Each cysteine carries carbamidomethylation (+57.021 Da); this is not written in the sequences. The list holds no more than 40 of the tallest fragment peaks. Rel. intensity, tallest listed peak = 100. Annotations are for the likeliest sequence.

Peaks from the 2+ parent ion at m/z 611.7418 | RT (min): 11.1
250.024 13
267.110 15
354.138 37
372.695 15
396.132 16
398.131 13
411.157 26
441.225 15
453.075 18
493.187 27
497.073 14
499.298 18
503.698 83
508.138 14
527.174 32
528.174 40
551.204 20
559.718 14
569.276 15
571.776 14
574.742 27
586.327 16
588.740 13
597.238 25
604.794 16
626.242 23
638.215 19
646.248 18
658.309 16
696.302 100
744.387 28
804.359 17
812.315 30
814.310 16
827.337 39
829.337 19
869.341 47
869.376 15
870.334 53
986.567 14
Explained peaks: no assignments
Best match: none found
Measured neutral mass: 1221.469 Da

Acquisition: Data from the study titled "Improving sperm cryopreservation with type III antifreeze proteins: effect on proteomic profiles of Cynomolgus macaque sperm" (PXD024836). The sample: organism: Macaca fascicularis; material: sperm. Proteolysis: trypsin. Spectra from timsTOF Pro.